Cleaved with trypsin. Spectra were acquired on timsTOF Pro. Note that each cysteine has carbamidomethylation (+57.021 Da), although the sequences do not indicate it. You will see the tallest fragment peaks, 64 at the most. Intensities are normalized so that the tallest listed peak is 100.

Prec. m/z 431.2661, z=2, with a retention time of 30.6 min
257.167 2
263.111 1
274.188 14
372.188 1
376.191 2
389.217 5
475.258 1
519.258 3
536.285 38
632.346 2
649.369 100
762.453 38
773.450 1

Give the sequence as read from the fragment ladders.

The 2+ precursor ion, m/z 431.2661, has neutral mass 860.518 Da.

Take water plus a proton (19.018) as the start and read the y series from the C-terminus:
y2 274.188: +255.170 = a gap that fits R + V (order open)
y3 389.217: +115.029 = D
y4 536.285: +147.068 = F
y5 649.369: +113.084 = L/I
y6 762.453: +113.084 = L/I
From the end of the y ladder to the whole peptide (MH+): 99.07 = V

Putting the steps together: VLLFD[255.170]. This is not a full sequence. Mass does not tell L from I, so L stands for either.

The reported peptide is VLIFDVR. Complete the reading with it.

- VR: calculated 255.170, observed 255.170
The whole peptide comes to 860.512 Da, against 860.518 measured.

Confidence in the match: very strong
Identified fragments:
m/z 274.19: y2
m/z 372.19: y3-NH3
m/z 376.19: IFD internal
m/z 389.22: y3
m/z 475.26: IFDV internal
m/z 519.26: y4-NH3
m/z 536.29: y4
m/z 632.35: y5-NH3
m/z 649.37: y5
m/z 762.45: y6